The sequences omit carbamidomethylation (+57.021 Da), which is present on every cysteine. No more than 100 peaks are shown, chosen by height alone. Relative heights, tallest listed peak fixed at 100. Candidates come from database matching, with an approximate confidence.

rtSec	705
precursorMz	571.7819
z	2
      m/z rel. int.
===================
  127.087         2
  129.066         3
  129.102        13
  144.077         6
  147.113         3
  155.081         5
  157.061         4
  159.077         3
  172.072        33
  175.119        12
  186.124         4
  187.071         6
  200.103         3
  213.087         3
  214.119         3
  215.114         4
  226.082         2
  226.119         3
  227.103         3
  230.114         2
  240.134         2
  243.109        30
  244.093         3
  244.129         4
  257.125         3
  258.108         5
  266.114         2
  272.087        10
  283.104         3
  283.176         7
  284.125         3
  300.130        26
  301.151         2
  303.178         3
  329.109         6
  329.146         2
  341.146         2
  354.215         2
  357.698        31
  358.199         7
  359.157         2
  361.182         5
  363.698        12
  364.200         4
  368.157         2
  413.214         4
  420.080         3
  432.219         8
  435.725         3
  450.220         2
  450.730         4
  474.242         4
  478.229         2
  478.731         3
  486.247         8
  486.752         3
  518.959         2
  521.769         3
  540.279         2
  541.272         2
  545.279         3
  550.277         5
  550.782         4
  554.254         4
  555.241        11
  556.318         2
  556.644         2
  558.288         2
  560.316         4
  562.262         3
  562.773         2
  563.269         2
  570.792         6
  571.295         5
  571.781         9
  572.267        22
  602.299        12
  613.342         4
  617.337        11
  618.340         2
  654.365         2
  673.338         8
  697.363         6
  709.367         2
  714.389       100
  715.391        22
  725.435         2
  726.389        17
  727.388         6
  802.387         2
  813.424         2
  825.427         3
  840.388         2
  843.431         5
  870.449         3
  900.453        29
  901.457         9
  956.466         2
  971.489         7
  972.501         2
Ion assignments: y1 at 175.119 | y3 at 361.182 | y4 at 432.219 | y5 at 560.316 | y6 at 617.337 | y7 at 714.389 | y7++ at 357.698 | y8 at 843.431 | y9 at 900.453 | y9++ at 450.730 | y10 at 971.489 | y10++ at 486.247 | y11++ at 521.769 | b2 at 172.072 | b3 at 243.109 | b4 at 300.130 | y7-NH3 at 697.363 | y8-H2O at 825.427 | y8-H2O++ at 413.214 | a2 at 144.077 | a3 at 215.114 | parent-H2O++ at 562.773 | parent++ at 571.781 | int(PG-CO) at 127.087 | int(AG) at 129.066 | int(PG) at 155.081 | int(GE-CO) at 159.077 | int(GK) at 186.124 | int(GE) at 187.071 | int(AAG) at 200.103 | int(EP) at 227.103 | int(AGE) at 258.108 | int(GEP-H2O) at 266.114 | int(PGK) at 283.176 | int(GEP) at 284.125 | int(AAGE) at 329.146 | int(GEPG) at 341.146 | int(PGKA) at 354.215 | int(PGKAGE) at 540.279 | y7++ isotope at 358.199 | y10++ isotope at 486.752 | y6 isotope at 618.340 | y7 isotope at 715.391 | y9 isotope at 901.457 | y10 isotope at 972.501
Sequence: [+43.0058]-GAAGEPGKAGER
Conf.: 0.99
Cleavages seen: 10 of 11
Residues whose order the peaks leave open: G10-E11

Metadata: The specimen is from Homo sapiens. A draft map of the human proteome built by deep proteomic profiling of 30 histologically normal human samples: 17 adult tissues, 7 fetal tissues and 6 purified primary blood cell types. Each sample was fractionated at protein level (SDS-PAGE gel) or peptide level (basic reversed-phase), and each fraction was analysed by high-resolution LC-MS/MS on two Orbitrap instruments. Experimental condition: clinical group: histologically normal; time: fetal; material: ovary; extract: basic reversed-phase peptide fractionation; method: basic reversed-phase fractionation, LTQ Orbitrap Elite; fraction: 01. Enzyme used for proteolysis: trypsin. Which fragmentation method? HCD.